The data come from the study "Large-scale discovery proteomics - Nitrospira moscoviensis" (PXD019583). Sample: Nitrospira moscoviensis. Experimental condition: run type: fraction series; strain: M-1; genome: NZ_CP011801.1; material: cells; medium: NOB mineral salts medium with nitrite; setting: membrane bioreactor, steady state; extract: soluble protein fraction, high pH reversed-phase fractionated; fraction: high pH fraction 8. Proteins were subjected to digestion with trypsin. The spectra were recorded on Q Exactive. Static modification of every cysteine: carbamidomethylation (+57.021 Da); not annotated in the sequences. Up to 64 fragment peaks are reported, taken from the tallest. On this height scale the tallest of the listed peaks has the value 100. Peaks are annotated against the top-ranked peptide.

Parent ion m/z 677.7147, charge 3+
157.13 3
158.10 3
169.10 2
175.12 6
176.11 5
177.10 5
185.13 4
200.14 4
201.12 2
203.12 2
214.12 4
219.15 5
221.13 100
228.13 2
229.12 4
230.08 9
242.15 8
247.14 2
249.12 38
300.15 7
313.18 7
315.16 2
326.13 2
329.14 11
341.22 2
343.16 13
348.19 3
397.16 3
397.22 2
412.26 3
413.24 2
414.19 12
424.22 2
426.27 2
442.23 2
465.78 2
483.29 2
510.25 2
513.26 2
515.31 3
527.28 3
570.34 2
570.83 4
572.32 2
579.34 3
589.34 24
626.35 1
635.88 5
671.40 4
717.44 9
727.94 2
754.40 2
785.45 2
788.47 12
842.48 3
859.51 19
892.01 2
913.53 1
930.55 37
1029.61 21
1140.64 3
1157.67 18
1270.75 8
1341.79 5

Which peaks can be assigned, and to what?
y1 +R 175.12; y5 589.34; y6 +K 717.44; y7 +A 788.47; y8 +A 859.51; y9 +A 930.55; y9 2+ 465.78; y10 +V 1029.61; y10 2+ 515.31; y11 +Q 1157.67; y11 2+ 579.34; y12 +L 1270.75; y12 2+ 635.88; y13 +A 1341.79; y13 2+ 671.40; y14 2+ +L 727.94; y15 2+ +D 785.45; y16 2+ +N 842.48; y17 2+ +V 892.01; b2 +TF 249.12; b3 +V 348.19; y5-NH3 572.32; y9-NH3 913.53; y11-NH3 1140.64; y11-NH3 2+ 570.83; a2 221.13; LA-CO internal 157.13; PA internal 169.10; LA internal 185.13; AK internal 200.14; DL-CO internal 201.12; VN internal 214.12; FV-CO internal 219.15; QV internal 228.13; DL internal 229.12; ND internal 230.08; LQ internal 242.15; FV internal 247.14; DLA internal 300.15; ALQ internal 313.18; VND internal 329.14; LQV internal 341.22; NDL internal 343.16; ALQV internal 412.26; DLAL internal 413.24; NDLA internal 414.19; LALQ internal 426.27; VNDL internal 442.23

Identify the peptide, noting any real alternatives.
TFVNDLALQVAAAKPAFVR (0.99)

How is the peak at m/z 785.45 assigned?
Peak m/z 785.45 -> y15 2+: the last 15 residues (DLALQVAAAKPAFVR), charge 2+.

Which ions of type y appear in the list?
y1, y5, y6, y7, y8, y9, y10, y11, y12, y13, y14, y15, y16 and y17.